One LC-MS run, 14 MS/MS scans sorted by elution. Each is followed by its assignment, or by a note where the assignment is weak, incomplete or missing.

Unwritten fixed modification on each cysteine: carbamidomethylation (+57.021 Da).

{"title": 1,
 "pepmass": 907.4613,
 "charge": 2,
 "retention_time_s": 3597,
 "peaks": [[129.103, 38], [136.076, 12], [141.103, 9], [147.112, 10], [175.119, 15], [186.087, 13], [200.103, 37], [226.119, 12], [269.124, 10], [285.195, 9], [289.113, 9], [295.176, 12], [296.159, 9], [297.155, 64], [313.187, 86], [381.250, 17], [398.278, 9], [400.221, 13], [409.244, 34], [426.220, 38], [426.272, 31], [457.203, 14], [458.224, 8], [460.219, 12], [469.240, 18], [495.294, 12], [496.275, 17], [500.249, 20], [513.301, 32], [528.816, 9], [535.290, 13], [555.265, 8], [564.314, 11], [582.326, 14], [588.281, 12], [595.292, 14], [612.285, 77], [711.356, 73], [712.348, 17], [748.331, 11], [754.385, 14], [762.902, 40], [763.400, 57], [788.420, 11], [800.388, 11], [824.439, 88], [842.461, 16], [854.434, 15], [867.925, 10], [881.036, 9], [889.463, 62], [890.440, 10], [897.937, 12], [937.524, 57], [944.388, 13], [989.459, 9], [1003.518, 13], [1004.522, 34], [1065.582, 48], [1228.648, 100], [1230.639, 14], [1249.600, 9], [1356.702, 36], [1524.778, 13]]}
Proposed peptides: {"SSNPAQYQIIVGEHNR selected as M+1": 0.90}
Elemental formula: C77H121N25O26 | Monoisotopic mass: 1811.8915 Da | Intensity explained: 54% | Bonds covered: 11 of 15 | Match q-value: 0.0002
Annotated peaks:
136.076 → imm. Y
175.119 → y1
200.103 → int. AQ
289.113 → b3
297.155 → int. PAQ
426.220 → y3
457.203 → b5
460.219 → int. PAQY
555.265 → y4
588.281 → int. PAQYQ
612.285 → y5
711.356 → y6
748.331 → b7
754.385 → y13-NH3^2+
762.902 → y13^2+
763.400 → y13^2+ M+1
824.439 → y7
854.434 → y15-H2O^2+
937.524 → y8
989.459 → b9
1065.582 → y9
1228.648 → y10
1356.702 → y11
1524.778 → y13

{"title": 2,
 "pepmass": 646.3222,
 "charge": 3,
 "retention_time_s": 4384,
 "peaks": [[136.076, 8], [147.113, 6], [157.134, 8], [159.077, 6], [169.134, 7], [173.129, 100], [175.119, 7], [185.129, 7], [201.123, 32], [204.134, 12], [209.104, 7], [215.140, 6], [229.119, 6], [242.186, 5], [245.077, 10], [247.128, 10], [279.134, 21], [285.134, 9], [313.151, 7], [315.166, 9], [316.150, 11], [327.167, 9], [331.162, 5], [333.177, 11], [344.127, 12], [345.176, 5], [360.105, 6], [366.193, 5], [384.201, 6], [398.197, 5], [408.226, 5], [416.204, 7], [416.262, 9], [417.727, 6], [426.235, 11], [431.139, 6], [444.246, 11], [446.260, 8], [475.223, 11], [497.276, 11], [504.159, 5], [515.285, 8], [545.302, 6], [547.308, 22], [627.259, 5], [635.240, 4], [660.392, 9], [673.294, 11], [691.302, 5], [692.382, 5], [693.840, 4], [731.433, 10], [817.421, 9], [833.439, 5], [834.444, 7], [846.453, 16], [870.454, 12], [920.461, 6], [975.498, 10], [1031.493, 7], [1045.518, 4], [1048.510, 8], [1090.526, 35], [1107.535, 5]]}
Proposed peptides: {"Q[+0.9840]LMDRSLDEDAITIEGK selected as M+2": 0.45, "QLMDRSLDEDAITIEGK selected as M+3": 0.40}
A deamidated peptide is hard to tell from a heavier isotope of the unmodified one.
Annotated peaks under the best match:
147.113 → y1
204.134 → y2
215.140 → a2
315.166 → y3-H2O
316.150 → y3-NH3
333.177 → y3
360.105 → int. DED
431.139 → int. DEDA
446.260 → y4
547.308 → y5
660.392 → y6
731.433 → y7
846.453 → y8
975.498 → y9
1090.526 → y10

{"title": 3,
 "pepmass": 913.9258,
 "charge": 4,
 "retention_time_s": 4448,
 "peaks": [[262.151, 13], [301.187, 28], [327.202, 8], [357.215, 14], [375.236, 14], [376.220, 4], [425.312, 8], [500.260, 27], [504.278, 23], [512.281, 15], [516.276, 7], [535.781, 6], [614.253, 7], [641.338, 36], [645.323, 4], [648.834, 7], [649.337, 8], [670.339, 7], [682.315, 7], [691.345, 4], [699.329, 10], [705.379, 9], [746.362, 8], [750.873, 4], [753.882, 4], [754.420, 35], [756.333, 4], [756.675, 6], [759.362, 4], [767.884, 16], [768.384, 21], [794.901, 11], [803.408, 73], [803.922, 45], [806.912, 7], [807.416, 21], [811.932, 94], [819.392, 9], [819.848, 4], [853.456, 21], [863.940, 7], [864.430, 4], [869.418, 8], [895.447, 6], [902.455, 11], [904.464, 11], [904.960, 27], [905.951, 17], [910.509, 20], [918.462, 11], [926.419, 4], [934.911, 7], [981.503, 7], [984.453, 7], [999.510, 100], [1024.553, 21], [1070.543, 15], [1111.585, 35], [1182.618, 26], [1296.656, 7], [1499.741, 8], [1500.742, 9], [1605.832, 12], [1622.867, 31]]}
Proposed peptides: {"YKDGNLQVCNGNEYVNVGGNAGQEAPVGTETNPGK selected as M+2": 0.80, "YKDGNLQVCNGNEYVNVGGN[+0.9840]AGQEAPVGTETNPGK selected as M+1": 0.05, "anything else": 0.15}
A deamidated peptide is hard to tell from a heavier isotope of the unmodified one.
Annotated peaks under the best match:
301.187 → y3
500.260 → y10^2+
516.276 → y5
535.781 → y11^2+
645.323 → y6
682.315 → b12^2+
691.345 → b6
746.362 → y7
819.392 → b7
819.848 → b14-NH3^2+
902.455 → y9
918.462 → b8
926.419 → b16-NH3^2+
934.911 → b16^2+
981.503 → y10-H2O
984.453 → b17^2+
999.510 → y10
1070.543 → y11

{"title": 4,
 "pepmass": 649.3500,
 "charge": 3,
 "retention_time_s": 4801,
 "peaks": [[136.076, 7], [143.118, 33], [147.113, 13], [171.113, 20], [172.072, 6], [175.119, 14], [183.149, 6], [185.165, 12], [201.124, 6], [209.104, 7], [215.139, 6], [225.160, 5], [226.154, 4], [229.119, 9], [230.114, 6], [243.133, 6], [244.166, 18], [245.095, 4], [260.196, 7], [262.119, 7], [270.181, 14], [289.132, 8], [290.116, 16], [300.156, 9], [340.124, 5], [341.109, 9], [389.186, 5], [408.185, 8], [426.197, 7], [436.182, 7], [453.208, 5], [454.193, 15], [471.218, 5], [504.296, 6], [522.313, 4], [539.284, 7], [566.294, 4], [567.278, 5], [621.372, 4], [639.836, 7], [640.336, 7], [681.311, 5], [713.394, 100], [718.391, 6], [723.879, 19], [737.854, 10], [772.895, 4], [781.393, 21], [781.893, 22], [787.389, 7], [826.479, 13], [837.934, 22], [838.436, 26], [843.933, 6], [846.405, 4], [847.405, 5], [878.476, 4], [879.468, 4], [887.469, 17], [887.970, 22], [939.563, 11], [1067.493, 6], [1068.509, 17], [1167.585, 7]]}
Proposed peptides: {"GIVIDGWRDTISVCKPK selected as M+2": 0.90}
Elemental formula: C86H142N24O25S | Monoisotopic mass: 1943.0299 Da | Intensity explained: 36% | Bonds covered: 7 of 16 | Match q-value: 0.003
Annotated peaks:
143.118 → a2
147.113 → y1
171.113 → b2
226.154 → y2-H2O
244.166 → y2
270.181 → b3
718.391 → y6
723.879 → y12^2+
781.393 → y13^2+
781.893 → y13^2+ M+1
837.934 → y14^2+
838.436 → y14^2+ M+1
887.469 → y15^2+
887.970 → y15^2+ M+1

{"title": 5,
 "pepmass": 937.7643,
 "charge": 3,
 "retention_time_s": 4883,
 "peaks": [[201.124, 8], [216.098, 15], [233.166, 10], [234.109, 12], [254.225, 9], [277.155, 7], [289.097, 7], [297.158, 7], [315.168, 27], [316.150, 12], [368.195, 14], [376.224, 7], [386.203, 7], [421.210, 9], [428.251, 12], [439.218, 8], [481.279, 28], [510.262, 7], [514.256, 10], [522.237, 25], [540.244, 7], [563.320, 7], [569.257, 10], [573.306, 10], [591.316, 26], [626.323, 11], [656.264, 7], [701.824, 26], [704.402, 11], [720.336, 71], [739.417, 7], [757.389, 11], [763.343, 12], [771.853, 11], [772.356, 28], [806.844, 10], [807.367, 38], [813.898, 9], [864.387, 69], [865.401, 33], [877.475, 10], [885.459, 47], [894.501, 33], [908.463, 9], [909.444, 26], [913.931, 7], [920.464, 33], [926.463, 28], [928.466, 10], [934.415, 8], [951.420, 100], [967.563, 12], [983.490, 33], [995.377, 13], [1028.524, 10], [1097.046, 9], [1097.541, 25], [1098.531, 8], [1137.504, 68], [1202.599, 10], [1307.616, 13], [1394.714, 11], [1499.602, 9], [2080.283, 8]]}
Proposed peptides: {"LPENTANSVTCQSTGLWSGSPTSCQK selected as M+1": 0.90}
Elemental formula: C115H184N34O44S2 | Monoisotopic mass: 2809.2647 Da | Intensity explained: 40% | Bonds covered: 9 of 25 | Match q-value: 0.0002
Annotated peaks:
522.237 → y4
569.257 → y10^2+
626.323 → b6
720.336 → y6
807.367 → y7
864.387 → y8
908.463 → b9-H2O
909.444 → b9-NH3
926.463 → b9
934.415 → y17-NH3^2+
951.420 → y9
1137.504 → y10
1307.616 → y12

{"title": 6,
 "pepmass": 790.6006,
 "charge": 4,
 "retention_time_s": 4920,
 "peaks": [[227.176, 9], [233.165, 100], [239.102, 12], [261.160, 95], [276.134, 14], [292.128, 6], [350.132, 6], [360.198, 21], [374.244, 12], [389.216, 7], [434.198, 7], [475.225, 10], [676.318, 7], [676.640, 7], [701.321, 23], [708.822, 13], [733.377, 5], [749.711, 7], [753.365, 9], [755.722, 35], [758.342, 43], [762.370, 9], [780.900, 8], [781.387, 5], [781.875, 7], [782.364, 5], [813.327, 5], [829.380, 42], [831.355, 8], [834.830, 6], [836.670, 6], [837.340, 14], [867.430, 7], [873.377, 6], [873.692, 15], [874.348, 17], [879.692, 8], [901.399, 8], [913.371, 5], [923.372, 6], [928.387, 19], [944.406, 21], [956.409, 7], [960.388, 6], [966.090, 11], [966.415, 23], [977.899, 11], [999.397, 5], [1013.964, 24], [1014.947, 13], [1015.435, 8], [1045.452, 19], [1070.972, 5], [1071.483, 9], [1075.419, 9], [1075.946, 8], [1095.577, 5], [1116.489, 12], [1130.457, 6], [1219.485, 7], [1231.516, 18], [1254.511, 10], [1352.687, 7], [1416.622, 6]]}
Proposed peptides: {"IFIFQACQGHEYMDGKDATDAGPEDANR selected as M+3": 0.85, "IFIFQACQ[+0.9840]GHEYMDGKDATDAGPEDANR selected as M+2": 0.05, "IFIFQ[+0.9840]ACQGHEYMDGKDATDAGPEDANR selected as M+2": 0.05}
A deamidated peptide is hard to tell from a heavier isotope of the unmodified one.
Elemental formula: C134H198N38O47S2 | Monoisotopic mass: 3155.3713 Da | Intensity explained: 56% | Bonds covered: 14 of 27 | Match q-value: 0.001
Annotated peaks under the best match:
233.165 → a2
261.160 → b2
276.134 → int. FQ
360.198 → y3
374.244 → b3
389.216 → int. IFQ
475.225 → y4
701.321 → y6
708.822 → y14^2+
758.342 → y7
829.380 → y8
836.670 → y23^3+
928.387 → y25^3+
944.406 → y9
977.899 → y18^2+
1045.452 → y10
1116.489 → y11
1130.457 → y21-NH3^2+
1231.516 → y12
1254.511 → y23^2+
1416.622 → y14

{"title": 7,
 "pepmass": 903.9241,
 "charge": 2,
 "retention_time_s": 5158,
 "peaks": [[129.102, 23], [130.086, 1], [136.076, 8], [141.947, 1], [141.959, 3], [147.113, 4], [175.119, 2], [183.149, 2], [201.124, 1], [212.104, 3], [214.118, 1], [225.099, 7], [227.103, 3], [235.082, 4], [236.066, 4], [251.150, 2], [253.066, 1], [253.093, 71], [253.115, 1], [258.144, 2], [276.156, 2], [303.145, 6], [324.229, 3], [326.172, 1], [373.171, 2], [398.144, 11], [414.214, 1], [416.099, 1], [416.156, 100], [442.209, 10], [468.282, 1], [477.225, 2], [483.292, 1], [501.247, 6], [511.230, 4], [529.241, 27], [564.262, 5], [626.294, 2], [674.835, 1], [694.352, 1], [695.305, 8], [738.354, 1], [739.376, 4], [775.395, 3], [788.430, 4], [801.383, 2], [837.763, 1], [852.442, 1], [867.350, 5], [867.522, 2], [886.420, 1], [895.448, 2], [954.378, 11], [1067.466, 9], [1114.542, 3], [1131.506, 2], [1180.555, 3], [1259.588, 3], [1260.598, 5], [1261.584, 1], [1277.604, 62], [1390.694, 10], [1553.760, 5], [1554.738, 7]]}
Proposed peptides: {"DHYLPILSGDMSSNEK selected as M+1": 0.99}
Elemental formula: C77H120N20O28S | Monoisotopic mass: 1804.8302 Da | Intensity explained: 84% | Bonds covered: 12 of 15 | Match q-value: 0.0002
Annotated peaks:
129.102 → y1-H2O
130.086 → y1-NH3
136.076 → imm. Y
147.113 → y1
201.124 → int. LS
225.099 → a2
235.082 → b2-H2O
253.093 → b2
258.144 → y2-H2O
276.156 → y2
324.229 → int. LPI
373.171 → y3-NH3
398.144 → b3-H2O
414.214 → int. HYL
416.156 → b3
468.282 → int. PILSG
477.225 → y4
501.247 → a4
511.230 → b4-H2O
529.241 → b4
564.262 → y5
626.294 → b5
695.305 → y6
739.376 → b6
867.350 → y8
954.378 → y9
1067.466 → y10
1180.555 → y11
1259.588 → y12-H2O
1260.598 → y12-H2O M+1
1277.604 → y12
1390.694 → y13
1553.760 → y14

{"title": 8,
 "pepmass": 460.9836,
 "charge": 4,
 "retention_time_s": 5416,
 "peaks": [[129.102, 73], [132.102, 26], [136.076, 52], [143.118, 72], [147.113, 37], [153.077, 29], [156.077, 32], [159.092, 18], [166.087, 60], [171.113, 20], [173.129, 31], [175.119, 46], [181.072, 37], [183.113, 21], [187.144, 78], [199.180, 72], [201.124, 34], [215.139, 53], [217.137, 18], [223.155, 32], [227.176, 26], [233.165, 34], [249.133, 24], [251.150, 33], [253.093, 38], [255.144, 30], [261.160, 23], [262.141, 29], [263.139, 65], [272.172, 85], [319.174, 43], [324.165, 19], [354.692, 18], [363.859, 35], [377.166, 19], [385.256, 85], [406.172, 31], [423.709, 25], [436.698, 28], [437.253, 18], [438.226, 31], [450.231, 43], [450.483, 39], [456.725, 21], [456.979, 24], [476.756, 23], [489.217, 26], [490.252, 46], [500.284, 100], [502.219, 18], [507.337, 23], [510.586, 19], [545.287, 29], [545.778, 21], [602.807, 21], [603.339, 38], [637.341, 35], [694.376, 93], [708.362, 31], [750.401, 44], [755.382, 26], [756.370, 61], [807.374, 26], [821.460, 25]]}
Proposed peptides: {"[+43.0058]-HIETLDHMLAHDIPR": 0.85, "anything else": 0.15}
Elemental formula: C79H125N25O24S | Monoisotopic mass: 1839.9050 Da | Intensity explained: 24% | Bonds covered: 9 of 14 | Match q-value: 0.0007
Annotated peaks:
153.077 → a1
175.119 → y1
181.072 → b1
255.144 → y2-NH3
272.172 → y2
354.692 → y6^2+
363.859 → y9^3+
385.256 → y3
456.725 → precursor-NH3^4+
456.979 → precursor-NH3^4+ M+1
476.756 → y8^2+
500.284 → y4
545.287 → y9^2+
821.460 → y7

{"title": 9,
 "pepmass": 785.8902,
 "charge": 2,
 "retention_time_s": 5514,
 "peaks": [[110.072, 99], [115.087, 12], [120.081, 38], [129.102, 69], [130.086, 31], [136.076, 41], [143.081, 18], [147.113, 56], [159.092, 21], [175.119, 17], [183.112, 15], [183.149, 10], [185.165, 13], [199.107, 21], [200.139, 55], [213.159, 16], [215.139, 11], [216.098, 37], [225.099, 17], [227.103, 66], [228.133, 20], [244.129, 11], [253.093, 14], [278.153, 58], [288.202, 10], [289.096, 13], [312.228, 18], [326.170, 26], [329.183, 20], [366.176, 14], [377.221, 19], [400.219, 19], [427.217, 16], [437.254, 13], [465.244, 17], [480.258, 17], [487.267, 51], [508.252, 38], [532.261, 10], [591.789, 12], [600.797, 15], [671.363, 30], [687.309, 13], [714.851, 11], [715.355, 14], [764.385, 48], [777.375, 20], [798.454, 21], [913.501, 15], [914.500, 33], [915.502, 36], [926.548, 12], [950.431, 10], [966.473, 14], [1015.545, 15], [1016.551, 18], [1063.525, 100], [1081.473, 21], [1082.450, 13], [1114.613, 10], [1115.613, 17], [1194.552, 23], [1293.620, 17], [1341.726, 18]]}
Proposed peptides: {"[+43.0058]-VLDHPGGSGSMLVMK": 0.80, "anything else": 0.20}
Annotated peaks:
110.072 → imm. H
115.087 → a1
129.102 → y1-H2O
130.086 → y1-NH3
143.081 → b1
147.113 → y1
278.153 → y2
366.176 → int. LDH
377.221 → y3
480.258 → a4
508.252 → b4
532.261 → y11^2+
591.789 → y12-H2O^2+
600.797 → y12^2+
714.851 → y14^2+
715.355 → y14^2+ M+1
777.375 → precursor-NH3^2+
950.431 → b10
966.473 → y10
1063.525 → y11
1081.473 → b11
1194.552 → b12
1293.620 → b13

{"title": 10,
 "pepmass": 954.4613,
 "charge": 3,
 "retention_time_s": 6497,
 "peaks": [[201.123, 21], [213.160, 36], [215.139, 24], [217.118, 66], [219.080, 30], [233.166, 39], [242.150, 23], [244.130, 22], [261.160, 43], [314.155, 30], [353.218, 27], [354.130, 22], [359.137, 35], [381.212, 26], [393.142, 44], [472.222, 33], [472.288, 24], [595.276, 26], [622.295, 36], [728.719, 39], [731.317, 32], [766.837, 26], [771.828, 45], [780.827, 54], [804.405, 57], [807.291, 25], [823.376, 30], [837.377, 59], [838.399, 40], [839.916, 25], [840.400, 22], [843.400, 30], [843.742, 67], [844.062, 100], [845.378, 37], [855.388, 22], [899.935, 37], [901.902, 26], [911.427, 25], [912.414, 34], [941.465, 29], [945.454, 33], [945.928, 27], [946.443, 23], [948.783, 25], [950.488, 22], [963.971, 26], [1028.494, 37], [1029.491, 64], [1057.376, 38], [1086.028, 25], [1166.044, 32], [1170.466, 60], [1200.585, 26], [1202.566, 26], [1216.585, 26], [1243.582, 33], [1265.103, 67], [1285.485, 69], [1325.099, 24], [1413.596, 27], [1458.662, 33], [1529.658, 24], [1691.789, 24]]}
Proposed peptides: {"MSIPTCIMQLQVEETASHGGSMPTVR selected as M+1": 0.90}
Elemental formula: C118H198N34O40S4 | Monoisotopic mass: 2859.3387 Da | Intensity explained: 28% | Bonds covered: 15 of 25 | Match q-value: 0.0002
Annotated peaks:
219.080 → b2
314.155 → b3-H2O
359.137 → int. PTC
472.222 → int. IPTC
472.288 → y4
804.405 → y8
843.400 → y16^2+
899.935 → y17^2+
941.465 → y9
963.971 → y18^2+
1028.494 → y10
1029.491 → y19^2+
1086.028 → y20^2+
1166.044 → y21^2+
1200.585 → y12
1216.585 → y22^2+
1265.103 → y23^2+
1458.662 → y14

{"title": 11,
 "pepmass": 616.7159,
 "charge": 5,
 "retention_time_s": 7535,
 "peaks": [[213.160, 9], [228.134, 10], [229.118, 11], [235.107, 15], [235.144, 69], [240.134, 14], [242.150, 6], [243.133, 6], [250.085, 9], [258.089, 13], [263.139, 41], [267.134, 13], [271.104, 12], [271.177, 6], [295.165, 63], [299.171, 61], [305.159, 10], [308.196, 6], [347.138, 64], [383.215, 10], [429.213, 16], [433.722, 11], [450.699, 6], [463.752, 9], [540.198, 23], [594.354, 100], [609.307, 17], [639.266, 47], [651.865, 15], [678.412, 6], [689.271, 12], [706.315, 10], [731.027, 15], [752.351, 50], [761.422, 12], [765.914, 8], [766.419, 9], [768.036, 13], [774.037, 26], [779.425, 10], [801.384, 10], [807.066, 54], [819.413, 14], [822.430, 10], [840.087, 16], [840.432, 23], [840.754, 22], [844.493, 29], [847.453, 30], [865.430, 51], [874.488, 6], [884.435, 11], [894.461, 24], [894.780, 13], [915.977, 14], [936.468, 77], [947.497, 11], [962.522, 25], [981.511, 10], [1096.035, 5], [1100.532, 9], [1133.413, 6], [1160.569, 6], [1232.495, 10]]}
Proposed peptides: {"NALVYVVENDMHYIDDVRLPLPEAHR selected as M+1": 0.98}
Elemental formula: C137H212N38O41S | Monoisotopic mass: 3077.5393 Da | Intensity explained: 32% | Bonds covered: 13 of 25 | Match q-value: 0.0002
Annotated peaks:
271.177 → a3
299.171 → b3
305.159 → y5^2+
308.196 → int. PLP
383.215 → y3
594.354 → y10^2+
609.307 → y5
651.865 → y11^2+
731.027 → y18^3+
765.914 → y13^2+
766.419 → y13^2+ M+1
774.037 → y19^3+
807.066 → y20^3+
840.087 → y21^3+
847.453 → y14^2+
915.977 → y15^2+
981.511 → y16^2+
1096.035 → y18^2+
1100.532 → b10-NH3
1160.569 → y19^2+

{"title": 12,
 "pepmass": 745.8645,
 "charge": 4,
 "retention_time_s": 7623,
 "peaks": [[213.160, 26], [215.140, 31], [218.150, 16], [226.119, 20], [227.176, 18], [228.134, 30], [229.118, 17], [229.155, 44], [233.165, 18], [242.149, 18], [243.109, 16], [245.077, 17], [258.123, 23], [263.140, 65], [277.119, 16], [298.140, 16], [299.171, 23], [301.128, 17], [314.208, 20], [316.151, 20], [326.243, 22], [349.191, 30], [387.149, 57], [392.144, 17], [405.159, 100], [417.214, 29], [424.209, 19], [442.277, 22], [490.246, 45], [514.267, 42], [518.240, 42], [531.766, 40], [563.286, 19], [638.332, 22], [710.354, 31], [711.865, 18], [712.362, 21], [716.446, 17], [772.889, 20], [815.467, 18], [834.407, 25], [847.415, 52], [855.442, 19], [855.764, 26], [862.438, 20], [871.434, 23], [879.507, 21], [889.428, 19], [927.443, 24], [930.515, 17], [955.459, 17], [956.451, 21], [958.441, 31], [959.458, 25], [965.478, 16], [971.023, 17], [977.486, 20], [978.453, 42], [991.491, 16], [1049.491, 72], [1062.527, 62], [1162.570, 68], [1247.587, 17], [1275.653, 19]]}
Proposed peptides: {"LSDVDKDGQLNQDEFILAMHFVDMAK selected as M+1": 0.85, "anything else": 0.15}
Elemental formula: C130H203N33O43S2 | Monoisotopic mass: 2978.4154 Da | Intensity explained: 31% | Bonds covered: 12 of 25 | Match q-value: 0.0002
Annotated peaks:
218.150 → y2
298.140 → b3-H2O
299.171 → int. GQL
316.151 → b3
349.191 → y3
392.144 → int. DEF
424.209 → y7^2+
563.286 → y5
638.332 → y11^2+
710.354 → y6
711.865 → y12^2+
712.362 → y12^2+ M+1
847.415 → y7
889.428 → y15-NH3^2+
958.441 → b9
978.453 → y8
1049.491 → y9
1162.570 → y10
1275.653 → y11

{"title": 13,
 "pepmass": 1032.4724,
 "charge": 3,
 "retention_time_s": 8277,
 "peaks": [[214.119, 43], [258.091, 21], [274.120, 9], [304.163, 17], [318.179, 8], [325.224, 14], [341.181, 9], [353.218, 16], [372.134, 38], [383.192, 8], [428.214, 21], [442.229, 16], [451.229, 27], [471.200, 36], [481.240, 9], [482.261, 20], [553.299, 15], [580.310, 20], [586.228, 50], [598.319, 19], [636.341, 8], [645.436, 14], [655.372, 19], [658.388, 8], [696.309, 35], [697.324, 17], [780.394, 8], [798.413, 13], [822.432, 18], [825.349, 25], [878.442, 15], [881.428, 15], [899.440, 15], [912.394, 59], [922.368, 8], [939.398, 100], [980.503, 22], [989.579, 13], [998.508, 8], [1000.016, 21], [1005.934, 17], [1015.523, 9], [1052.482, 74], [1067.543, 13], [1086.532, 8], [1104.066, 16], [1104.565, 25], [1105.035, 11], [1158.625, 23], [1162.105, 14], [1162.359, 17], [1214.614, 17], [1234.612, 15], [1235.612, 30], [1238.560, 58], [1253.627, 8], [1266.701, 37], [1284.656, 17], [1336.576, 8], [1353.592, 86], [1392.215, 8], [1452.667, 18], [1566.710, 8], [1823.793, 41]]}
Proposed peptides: {"SASPVGVEATVSWPCNVDWLNENMFER selected as M+1": 0.99}
Elemental formula: C135H200N36O44S2 | Monoisotopic mass: 3093.3961 Da | Intensity explained: 69% | Bonds covered: 16 of 26 | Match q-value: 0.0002
Annotated peaks:
214.119 → int. NV
258.091 → int. PC
274.120 → int. SW
304.163 → y2
341.181 → int. SPVG
353.218 → int. PVGV
372.134 → int. PCN
442.229 → b5
451.229 → y3
471.200 → int. PCNV
481.240 → b6-H2O
482.261 → int. PVGVE
553.299 → int. PVGVEA
580.310 → b7-H2O
586.228 → int. PCNVD
598.319 → b7
696.309 → y5
780.394 → b9-H2O
798.413 → b9
825.349 → y6
881.428 → b10-H2O
899.440 → b10
912.394 → y14^2+
922.368 → y7-NH3
939.398 → y7
980.503 → b11-H2O
998.508 → b11
1052.482 → y8
1067.543 → b12-H2O
1238.560 → y9
1253.627 → b13-H2O
1336.576 → y10-NH3
1353.592 → y10
1452.667 → y11
1566.710 → y12
1823.793 → y14

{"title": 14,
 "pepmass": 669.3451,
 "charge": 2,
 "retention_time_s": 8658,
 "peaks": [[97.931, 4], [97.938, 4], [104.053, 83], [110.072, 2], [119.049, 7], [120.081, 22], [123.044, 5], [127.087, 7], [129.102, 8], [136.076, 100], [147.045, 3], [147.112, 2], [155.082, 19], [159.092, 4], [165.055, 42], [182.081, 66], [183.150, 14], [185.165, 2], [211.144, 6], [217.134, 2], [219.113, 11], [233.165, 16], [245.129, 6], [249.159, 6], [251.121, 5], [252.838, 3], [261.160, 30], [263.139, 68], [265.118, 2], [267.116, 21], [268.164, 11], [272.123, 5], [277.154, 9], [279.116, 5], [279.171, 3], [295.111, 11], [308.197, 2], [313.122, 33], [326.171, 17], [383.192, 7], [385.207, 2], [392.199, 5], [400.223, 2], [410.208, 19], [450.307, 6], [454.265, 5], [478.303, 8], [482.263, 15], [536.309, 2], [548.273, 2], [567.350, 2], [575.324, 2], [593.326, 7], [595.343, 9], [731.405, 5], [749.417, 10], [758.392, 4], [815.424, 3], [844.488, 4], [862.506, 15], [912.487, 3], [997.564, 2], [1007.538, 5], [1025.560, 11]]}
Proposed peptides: {"GPLPIDGVLYMY": 0.99}
Elemental formula: C64H96N12O17S | Monoisotopic mass: 1336.6737 Da | Intensity explained: 60% | Bonds covered: 8 of 11 | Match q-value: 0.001 | Specificity: one end was not made by the enzyme
Annotated peaks:
104.053 → imm. M
127.087 → a2
136.076 → imm. Y
155.082 → b2
182.081 → y1
183.150 → int. PL-CO
211.144 → int. PL
249.159 → int. LY-CO
268.164 → b3
272.123 → int. DGV
277.154 → int. LY
295.111 → y2-H2O
308.197 → int. PLP
313.122 → y2
326.171 → int. PID
383.192 → int. PIDG
385.207 → int. IDGV
450.307 → a5
478.303 → b5
482.263 → int. PIDGV
536.309 → int. PLPID
575.324 → b6-H2O
593.326 → b6
595.343 → int. PIDGVL
731.405 → b8-H2O
749.417 → b8
844.488 → b9-H2O
862.506 → b9
1025.560 → b10

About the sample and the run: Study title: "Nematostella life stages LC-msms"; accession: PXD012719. The sample analysed here came from Nematostella vectensis. enzyme=trypsin. Tandem mass spectra were obtained on Q Exactive by means of HCD fragmentation.